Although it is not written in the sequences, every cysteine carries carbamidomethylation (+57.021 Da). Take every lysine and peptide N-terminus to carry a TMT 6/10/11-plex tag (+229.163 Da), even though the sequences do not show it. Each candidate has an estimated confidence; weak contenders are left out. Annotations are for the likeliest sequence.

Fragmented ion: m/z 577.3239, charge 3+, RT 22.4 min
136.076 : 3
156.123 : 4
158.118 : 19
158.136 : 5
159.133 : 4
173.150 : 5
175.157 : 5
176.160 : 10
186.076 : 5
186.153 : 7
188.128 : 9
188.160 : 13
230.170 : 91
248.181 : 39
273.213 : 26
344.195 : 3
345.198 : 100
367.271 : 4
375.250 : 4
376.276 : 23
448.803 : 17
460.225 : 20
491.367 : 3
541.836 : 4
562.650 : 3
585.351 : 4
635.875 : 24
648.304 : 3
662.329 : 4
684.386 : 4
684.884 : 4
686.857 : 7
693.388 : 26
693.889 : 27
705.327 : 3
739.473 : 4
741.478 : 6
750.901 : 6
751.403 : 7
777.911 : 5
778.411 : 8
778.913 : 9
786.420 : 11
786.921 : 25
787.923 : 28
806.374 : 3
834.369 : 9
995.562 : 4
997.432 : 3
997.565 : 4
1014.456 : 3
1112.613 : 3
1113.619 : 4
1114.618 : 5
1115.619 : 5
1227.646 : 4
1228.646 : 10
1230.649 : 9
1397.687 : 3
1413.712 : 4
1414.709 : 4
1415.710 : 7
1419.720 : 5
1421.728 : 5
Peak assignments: 376.28 (y1 +K) | 367.27 (y2++ +K) | 448.80 (y3++ +Y) | 541.84 (y5++ +GE) | 585.35 (y6++ +S) | 635.88 (y7++ +T) | 693.39 (y8++ +D) | 345.20 (b1 +N(+0.98)) | 460.23 (b2 +D) | 648.30 (b4 +TS) | 705.33 (b5 +G) | 834.37 (b6 +E) | 997.43 (b7 +Y) | 684.39 (y8-H2O++) | 806.37 (a6) | 136.08 (immonium Y) | 230.17 (intact tag) | 684.88 (y8-H2O++ iso1) | 693.89 (y8++ iso1)
Likeliest peptide: N(+0.98)DTSGEYKK - almost certain
Intensity explained: 51%
Backbone bonds with an ion: 8 of 8
Observed mass: 1728.950 Da

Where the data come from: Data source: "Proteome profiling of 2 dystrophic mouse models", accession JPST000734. Organism(s): Mus musculus. Sample details: strain: C57BL/6 background; material: tibialis anterior muscle; health: mixed: healthy and Duchenne muscular dystrophy models; time: 80 weeks of age; multiplexed genotypes: wild type, mdx, mdx52 (3 mice each); fraction: IEF fraction 40. Peptides were produced with trypsin as the protease. Recorded with HCD fragmentation (instrument: Q Exactive).